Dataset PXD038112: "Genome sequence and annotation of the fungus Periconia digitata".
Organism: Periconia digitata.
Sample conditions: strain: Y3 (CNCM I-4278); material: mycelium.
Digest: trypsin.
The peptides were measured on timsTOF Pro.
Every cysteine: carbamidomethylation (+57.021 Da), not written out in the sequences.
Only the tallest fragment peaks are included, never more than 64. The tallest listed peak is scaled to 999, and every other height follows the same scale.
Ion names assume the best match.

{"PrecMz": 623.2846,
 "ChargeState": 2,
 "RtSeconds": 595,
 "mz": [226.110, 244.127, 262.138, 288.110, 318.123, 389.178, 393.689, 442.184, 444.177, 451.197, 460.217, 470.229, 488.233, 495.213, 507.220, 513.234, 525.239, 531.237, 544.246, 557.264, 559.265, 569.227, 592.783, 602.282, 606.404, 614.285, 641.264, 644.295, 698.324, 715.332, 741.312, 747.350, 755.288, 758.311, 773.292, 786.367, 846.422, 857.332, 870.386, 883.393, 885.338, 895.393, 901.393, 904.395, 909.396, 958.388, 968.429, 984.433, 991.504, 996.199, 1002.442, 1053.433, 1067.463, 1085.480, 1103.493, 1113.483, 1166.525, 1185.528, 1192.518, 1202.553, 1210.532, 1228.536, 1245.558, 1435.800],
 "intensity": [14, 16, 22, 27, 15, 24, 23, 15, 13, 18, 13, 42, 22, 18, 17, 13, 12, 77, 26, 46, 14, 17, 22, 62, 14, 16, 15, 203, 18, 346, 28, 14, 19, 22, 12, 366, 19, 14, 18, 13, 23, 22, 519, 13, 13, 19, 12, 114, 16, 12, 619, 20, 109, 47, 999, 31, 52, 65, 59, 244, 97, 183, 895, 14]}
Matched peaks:
262.14 y2 +DK
470.23 y4 +HA
557.26 y5 +S
644.30 y6 +S
715.33 y7 +A
786.37 y8 +A
393.69 y8(2+)
901.39 y9 +D
451.20 y9(2+)
1002.44 y10 +T
1103.49 y11 +T
244.13 b2 +(carb)-VT
531.24 b5 +TDA
602.28 b6 +A
984.43 b10
883.39 y9-H2O
1085.48 y11-H2O
442.18 b4-H2O
513.23 b5-H2O
895.39 b9-H2O
614.29 precursor-H2O(2+)
1245.56 precursor
Peptide candidates:
1) (carb)-VTTDAASSHADK, 80%
Measured neutral mass: 1244.555 Da